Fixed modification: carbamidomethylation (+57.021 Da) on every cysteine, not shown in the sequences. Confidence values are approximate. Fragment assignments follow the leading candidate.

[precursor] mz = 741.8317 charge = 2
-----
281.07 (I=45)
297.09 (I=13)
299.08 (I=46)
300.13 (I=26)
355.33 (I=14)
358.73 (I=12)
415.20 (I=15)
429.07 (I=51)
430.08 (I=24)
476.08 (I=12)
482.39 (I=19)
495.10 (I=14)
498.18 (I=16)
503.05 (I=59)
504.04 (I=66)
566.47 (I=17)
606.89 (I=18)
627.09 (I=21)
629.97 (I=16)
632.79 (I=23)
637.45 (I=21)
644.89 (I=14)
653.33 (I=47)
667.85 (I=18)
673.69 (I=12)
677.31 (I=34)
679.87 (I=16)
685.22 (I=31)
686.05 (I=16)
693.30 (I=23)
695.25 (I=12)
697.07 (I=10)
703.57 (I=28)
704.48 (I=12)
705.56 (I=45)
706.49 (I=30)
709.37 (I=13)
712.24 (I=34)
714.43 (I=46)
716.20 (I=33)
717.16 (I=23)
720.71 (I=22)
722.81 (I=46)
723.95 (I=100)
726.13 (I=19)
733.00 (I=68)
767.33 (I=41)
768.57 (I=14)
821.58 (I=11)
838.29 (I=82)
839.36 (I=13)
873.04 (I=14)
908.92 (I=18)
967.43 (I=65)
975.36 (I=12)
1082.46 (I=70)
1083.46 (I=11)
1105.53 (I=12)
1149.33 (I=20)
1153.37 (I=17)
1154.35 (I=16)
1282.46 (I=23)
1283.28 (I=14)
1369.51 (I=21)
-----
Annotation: 653.33 y7, 767.33 y8, 838.29 y9, 967.43 y10, 1082.46 y11, 1153.37 y12, 1282.46 y13, 1369.51 y14, 685.22 y14++, 716.20 b7, 1105.53 b11, 498.18 b5-H2O, 733.00 p-H2O++, 839.36 y9 13C, 1083.46 y11 13C, 1283.28 y13 13C
Peptide matches:
1. ISEADEANSSTSSGK (confident)
Modified residues: none; Theoretical neutral mass: 1481.6482 Da; Share of listed intensity explained: 32%; Backbone bonds with an ion: 9 of 14; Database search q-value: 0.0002; From protein: Selenoprotein O (KP509_28G026000, A0A8T2RAH2); Observed mass: 1481.649 Da; Order not shown by the fragments: S9-T11, S12-K15

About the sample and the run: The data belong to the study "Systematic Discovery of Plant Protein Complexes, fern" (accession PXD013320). Sample source (organism): Ceratopteris richardii. Recorded for this sample: run type: fraction series; material: frond extract; extract: native extract, size exclusion chromatography. The protease used was trypsin. What were the spectra measured on? Orbitrap Fusion. Fragment m/z values are accurate only to about 0.5.